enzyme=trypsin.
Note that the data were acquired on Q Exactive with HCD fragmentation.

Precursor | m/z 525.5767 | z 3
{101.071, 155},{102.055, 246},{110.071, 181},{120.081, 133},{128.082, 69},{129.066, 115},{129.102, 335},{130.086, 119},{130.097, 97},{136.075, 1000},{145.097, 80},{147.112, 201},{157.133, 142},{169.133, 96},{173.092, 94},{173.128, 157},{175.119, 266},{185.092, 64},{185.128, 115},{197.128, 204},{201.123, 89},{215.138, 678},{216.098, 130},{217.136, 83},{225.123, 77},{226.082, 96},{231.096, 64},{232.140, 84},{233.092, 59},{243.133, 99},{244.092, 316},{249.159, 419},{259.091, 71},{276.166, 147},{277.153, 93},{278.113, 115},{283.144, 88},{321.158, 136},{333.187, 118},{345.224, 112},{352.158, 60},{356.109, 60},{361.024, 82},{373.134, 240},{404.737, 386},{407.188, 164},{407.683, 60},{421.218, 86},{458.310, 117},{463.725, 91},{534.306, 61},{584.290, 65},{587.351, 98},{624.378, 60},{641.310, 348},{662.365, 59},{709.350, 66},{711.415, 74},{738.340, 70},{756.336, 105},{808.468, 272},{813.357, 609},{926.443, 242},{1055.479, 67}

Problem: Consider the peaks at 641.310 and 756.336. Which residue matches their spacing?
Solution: The step is 115.026; aspartate (D) has residue mass 115.027 and matches it.

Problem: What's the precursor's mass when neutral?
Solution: With 1.00728 as the proton mass, (m/z − 1.00728) × 3 = 1573.708 Da.

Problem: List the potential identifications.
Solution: {"IYNEEIGDGGGHSAR": "99%"}

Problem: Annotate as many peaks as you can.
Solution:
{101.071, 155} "unknown",{102.055, 246} "immonium E",{110.071, 181} "immonium H",{120.081, 133} "unknown",{128.082, 69} "unknown",{129.066, 115} "unknown",{129.102, 335} "unknown",{130.086, 119} "unknown",{130.097, 97} "unknown",{136.075, 1000} "immonium Y",{145.097, 80} "unknown",{147.112, 201} "unknown",{157.133, 142} "unknown",{169.133, 96} "unknown",{173.092, 94} "unknown",{173.128, 157} "unknown",{175.119, 266} "y1",{185.092, 64} "unknown",{185.128, 115} "unknown",{197.128, 204} "unknown",{201.123, 89} "unknown",{215.138, 678} "unknown",{216.098, 130} "unknown",{217.136, 83} "unknown",{225.123, 77} "unknown",{226.082, 96} "unknown",{231.096, 64} "unknown",{232.140, 84} "unknown",{233.092, 59} "unknown",{243.133, 99} "unknown",{244.092, 316} "unknown",{249.159, 419} "a2",{259.091, 71} "unknown",{276.166, 147} "unknown",{277.153, 93} "b2",{278.113, 115} "unknown",{283.144, 88} "unknown",{321.158, 136} "y7++",{333.187, 118} "y3",{345.224, 112} "unknown",{352.158, 60} "unknown",{356.109, 60} "unknown",{361.024, 82} "unknown",{373.134, 240} "internal-NEE",{404.737, 386} "unknown",{407.188, 164} "y9++",{407.683, 60} "unknown",{421.218, 86} "unknown",{458.310, 117} "unknown",{463.725, 91} "y10++",{534.306, 61} "unknown",{584.290, 65} "y6",{587.351, 98} "unknown",{624.378, 60} "unknown",{641.310, 348} "y7",{662.365, 59} "unknown",{709.350, 66} "unknown",{711.415, 74} "unknown",{738.340, 70} "unknown",{756.336, 105} "y8",{808.468, 272} "unknown",{813.357, 609} "y9",{926.443, 242} "y10",{1055.479, 67} "y11"

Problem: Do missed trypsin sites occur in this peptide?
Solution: No missed cleavages.

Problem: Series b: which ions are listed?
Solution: b2.

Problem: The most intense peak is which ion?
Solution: For m/z 136.075, the assignment is immonium Y: the immonium ion of tyrosine.